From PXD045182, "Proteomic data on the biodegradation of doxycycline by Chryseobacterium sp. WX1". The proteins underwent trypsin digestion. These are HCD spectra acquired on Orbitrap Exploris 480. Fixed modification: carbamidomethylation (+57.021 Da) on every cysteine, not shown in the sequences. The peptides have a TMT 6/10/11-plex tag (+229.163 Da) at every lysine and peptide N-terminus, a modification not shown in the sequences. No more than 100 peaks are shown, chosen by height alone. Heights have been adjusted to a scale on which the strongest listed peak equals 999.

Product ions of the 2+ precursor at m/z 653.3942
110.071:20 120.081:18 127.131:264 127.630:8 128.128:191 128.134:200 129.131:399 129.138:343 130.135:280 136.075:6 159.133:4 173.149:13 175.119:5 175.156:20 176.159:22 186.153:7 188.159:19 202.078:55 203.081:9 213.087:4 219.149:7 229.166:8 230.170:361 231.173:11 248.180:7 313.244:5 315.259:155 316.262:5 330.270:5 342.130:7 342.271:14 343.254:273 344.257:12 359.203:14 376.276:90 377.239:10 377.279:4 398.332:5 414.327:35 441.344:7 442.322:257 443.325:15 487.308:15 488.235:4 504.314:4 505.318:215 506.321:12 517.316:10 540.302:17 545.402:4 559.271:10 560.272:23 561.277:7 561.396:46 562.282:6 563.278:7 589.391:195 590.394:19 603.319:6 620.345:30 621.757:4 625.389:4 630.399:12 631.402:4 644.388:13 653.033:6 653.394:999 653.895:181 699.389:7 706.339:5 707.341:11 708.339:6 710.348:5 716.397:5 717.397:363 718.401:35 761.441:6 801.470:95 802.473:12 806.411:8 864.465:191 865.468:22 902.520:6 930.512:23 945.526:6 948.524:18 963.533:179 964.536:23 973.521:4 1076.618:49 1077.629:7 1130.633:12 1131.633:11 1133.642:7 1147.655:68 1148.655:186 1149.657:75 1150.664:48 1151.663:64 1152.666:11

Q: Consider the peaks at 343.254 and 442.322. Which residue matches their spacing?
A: With a residue mass of 99.068, valine (V) matches the gap of 99.068.

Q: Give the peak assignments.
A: 120.081 [immonium F], 127.131 [reporter], 128.128 [reporter], 128.134 [reporter], 129.131 [reporter], 129.138 [reporter], 130.135 [reporter], 213.087 [PD internal], 230.170 [tag ion], 231.173 [tag ion 13C], 315.259 [a1], 316.262 [a1 13C], 342.130 [PDE internal], 343.254 [b1], 344.257 [b1 13C], 359.203 [y4^2], 376.276 [y1], 377.279 [y1 13C], 414.327 [a2], 442.322 [b2], 443.325 [b2 13C], 487.308 [y2-H2O], 505.318 [y2], 506.321 [y2 13C], 561.396 [a3], 589.391 [b3], 590.394 [b3 13C], 603.319 [y3-NH3], 620.345 [y3], 644.388 [parent-H2O^2], 653.394 [parent^2], 653.895 [parent^2 13C], 699.389 [y4-H2O], 717.397 [y4], 718.401 [y4 13C], 801.470 [b5], 802.473 [b5 13C], 864.465 [y5], 865.468 [y5 13C], 902.520 [a6], 930.512 [b6], 945.526 [y6-H2O], 963.533 [y6], 964.536 [y6 13C]

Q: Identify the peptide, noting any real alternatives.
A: IVFPDEK (prob. 0.99)

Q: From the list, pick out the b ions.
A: b1, b2, b3, b5 and b6.